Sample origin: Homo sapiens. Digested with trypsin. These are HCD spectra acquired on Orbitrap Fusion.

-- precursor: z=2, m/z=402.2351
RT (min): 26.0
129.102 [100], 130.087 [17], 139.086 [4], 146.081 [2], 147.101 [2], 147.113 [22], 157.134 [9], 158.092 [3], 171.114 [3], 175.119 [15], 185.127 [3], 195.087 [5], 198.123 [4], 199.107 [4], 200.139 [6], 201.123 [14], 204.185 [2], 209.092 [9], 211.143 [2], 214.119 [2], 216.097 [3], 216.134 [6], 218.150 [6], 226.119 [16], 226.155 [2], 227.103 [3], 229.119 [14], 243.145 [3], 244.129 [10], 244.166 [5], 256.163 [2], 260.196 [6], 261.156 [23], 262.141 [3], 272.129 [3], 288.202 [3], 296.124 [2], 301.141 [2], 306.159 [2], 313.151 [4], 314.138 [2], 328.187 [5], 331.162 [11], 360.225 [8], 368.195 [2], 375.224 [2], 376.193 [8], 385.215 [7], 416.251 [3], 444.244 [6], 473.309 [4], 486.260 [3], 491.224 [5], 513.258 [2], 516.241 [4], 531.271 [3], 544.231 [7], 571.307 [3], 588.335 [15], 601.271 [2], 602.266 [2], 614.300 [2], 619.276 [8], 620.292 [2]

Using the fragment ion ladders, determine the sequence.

With m/z 402.2351 and charge 2+, the precursor has a neutral mass of 802.456 Da.

y ladder from the C-terminus, baseline water + proton = 19.018:
y1 147.113: +128.095 = K
y2 261.156: +114.043 = N
y3 360.225: +99.069 = V
y4 473.309: +113.084 = L/I
y5 588.335: +115.026 = D
Delta (MH+ - last y): 215.13 = a gap that fits K + S (order open)

Take a proton (1.007) as the start and read the b series from the N-terminus:
b2 216.134: +215.127 = a gap that fits K + S (order open)
b3 331.162: +115.028 = D
b4 444.244: +113.082 = L/I
MH+ less water exceeds the last b ion by 341.21, corresponding to an unread stretch

Putting the steps together: <gap 215.127>DLVNK. This is not a full sequence. Read L as L or I.

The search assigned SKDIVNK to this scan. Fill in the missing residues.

215.127 = SK (calculated 215.127)
Total: 802.455 Da calculated, 802.456 Da from the precursor.

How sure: 99%
Ions assigned:
129.102  y1-H2O
130.087  y1-NH3
147.113  y1
198.123  b2-H2O
199.107  b2-NH3
216.134  b2
243.145  y2-H2O
244.129  y2-NH3
261.156  y2
313.151  b3-H2O
314.138  b3-NH3
328.187  int DIV
331.162  b3
360.225  y3
416.251  a4
444.244  b4
473.309  y4
571.307  y5-NH3
588.335  y5